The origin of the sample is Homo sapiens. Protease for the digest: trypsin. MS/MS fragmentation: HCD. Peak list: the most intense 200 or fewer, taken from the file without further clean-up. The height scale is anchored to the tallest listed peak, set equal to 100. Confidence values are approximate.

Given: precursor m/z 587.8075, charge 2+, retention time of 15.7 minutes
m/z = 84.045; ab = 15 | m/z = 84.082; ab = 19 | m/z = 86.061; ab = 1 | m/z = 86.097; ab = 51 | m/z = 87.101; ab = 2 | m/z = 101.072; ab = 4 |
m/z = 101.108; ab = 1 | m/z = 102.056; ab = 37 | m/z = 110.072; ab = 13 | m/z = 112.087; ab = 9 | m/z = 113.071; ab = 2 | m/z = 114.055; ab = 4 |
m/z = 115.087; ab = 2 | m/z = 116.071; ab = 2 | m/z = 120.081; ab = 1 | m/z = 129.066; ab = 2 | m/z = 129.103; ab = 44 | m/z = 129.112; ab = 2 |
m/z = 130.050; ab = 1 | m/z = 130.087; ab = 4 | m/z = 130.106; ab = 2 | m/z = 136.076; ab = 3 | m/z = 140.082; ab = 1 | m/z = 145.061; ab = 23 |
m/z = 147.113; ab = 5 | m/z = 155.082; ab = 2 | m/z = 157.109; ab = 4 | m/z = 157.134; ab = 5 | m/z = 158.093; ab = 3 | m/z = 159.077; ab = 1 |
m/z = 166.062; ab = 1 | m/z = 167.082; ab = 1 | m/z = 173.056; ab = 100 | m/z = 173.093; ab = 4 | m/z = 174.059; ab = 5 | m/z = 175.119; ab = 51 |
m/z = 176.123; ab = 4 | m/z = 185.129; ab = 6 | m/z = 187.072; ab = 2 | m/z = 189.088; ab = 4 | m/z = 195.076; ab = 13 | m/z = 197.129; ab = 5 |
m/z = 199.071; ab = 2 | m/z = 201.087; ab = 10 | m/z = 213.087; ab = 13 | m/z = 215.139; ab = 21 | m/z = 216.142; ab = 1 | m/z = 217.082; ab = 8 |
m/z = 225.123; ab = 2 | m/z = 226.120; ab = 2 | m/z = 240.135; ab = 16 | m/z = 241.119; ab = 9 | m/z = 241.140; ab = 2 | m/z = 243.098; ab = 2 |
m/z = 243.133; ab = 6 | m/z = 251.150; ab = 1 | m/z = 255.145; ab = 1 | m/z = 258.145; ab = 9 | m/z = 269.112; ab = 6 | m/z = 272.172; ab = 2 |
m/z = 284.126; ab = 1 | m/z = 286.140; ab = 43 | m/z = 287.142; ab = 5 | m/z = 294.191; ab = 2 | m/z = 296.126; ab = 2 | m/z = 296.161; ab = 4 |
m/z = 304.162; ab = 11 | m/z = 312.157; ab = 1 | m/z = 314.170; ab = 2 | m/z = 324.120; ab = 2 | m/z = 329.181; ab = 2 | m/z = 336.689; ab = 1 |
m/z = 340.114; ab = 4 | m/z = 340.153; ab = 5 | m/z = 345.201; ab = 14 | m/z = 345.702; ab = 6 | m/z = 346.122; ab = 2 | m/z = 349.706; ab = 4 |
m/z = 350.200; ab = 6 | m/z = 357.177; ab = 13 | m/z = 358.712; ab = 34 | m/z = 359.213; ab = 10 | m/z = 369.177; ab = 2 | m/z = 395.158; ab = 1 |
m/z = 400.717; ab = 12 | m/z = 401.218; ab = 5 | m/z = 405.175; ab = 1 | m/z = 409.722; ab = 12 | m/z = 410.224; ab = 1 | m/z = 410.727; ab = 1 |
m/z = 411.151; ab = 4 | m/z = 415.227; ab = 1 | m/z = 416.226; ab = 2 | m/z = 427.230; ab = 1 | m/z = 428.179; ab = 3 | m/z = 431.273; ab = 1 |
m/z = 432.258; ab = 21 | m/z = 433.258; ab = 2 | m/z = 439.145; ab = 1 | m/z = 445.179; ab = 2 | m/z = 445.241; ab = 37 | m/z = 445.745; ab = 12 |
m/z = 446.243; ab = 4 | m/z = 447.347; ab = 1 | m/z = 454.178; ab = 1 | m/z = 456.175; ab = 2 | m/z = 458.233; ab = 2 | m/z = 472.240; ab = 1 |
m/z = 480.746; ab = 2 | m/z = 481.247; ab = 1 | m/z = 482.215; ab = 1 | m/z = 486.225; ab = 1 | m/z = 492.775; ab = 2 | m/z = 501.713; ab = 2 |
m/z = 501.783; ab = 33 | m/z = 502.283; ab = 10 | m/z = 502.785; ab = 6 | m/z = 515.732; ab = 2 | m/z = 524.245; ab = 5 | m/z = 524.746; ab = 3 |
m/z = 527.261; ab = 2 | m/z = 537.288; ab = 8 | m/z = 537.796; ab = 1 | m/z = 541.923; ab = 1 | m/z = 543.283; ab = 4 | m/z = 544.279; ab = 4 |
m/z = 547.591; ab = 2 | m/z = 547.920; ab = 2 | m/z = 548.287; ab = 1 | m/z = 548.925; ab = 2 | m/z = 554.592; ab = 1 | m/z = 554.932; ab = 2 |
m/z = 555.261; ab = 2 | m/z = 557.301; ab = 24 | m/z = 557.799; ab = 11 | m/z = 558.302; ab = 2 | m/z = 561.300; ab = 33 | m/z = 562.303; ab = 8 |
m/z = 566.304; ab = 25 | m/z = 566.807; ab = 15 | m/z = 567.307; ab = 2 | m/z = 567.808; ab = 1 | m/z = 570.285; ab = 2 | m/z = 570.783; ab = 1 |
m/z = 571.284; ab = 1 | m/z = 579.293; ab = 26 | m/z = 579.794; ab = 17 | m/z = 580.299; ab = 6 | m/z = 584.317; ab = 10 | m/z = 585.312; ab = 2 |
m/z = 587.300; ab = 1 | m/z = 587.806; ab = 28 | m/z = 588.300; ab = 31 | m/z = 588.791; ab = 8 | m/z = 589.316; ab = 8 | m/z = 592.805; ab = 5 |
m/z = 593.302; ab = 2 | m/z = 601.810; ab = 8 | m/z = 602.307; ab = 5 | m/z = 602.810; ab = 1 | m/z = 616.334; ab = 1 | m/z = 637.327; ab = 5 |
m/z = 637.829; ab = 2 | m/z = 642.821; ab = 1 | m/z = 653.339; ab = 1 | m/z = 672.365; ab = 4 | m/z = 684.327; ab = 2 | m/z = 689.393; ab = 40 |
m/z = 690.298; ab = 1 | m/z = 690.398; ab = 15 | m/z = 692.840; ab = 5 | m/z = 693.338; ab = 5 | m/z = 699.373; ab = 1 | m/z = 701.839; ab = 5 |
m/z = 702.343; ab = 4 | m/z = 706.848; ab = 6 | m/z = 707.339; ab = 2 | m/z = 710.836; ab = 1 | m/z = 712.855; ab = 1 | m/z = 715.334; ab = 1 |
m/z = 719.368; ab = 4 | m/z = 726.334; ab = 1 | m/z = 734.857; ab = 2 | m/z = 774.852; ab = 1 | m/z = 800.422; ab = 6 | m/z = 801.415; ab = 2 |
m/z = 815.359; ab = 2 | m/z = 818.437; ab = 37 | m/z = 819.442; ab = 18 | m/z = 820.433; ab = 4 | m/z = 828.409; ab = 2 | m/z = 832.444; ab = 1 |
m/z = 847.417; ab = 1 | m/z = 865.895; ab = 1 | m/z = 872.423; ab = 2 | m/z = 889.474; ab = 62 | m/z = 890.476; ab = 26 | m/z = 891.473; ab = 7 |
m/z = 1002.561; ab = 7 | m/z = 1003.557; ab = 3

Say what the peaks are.
175.119 y1; 304.162 y2; 432.258 y3; 561.300 y4; 689.393 y5; 345.201 y5++; 818.437 y6; 409.722 y6++; 889.474 y7; 445.241 y7++; 1002.561 y8; 501.783 y8++; 173.056 b1; 286.140 b2; 357.177 b3; 486.225 b4; 157.109 y1-H2O; 158.093 y1-NH3; 415.227 y3-NH3; 544.279 y4-NH3; 672.365 y5-NH3; 336.689 y5-NH3++; 800.422 y6-H2O; 801.415 y6-NH3; 400.717 y6-H2O++; 492.775 y8-H2O++; 726.334 b6-NH3; 145.061 a1; 258.145 a2; 329.181 a3; 579.293 prec-NH3++; 587.806 prec++; 157.134 internal-IA-CO; 173.093 internal-AE-CO; 185.129 internal-IA; 201.087 internal-AE; 296.161 internal-IAE-H2O; 314.170 internal-IAE; 84.045 imm. E-H2O; 84.082 imm. K-NH3; 86.097 imm. L/I; 101.108 imm. K; 102.056 imm. E; 112.087 imm. R-NH3; 129.112 imm. R; 87.101 imm. L/I isotope; 174.059 b1 isotope; 176.123 y1 isotope; 287.142 b2 isotope; 345.702 y5++ isotope; 401.218 y6-H2O++ isotope; 410.224 y6++ isotope; 410.727 y6++ 2nd isotope; 433.258 y3 isotope; 445.745 y7++ isotope; 446.243 y7++ 2nd isotope; 502.283 y8++ isotope; 502.785 y8++ 2nd isotope; 562.303 y4 isotope; 579.794 prec-NH3++ isotope; 580.299 prec-NH3++ 2nd isotope; 690.398 y5 isotope; 819.442 y6 isotope; 890.476 y7 isotope; 891.473 y7 2nd isotope; 1003.557 y8 isotope

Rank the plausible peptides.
{"[Carbamyl]-EIAEKEKER": "99%"}

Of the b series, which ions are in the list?
b1, b2, b3 and b4.

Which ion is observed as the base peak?
For m/z 173.056, the assignment is b1: the first residue (E), charge 1+.

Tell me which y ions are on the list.
y1, y2, y3, y4, y5, y6, y7 and y8.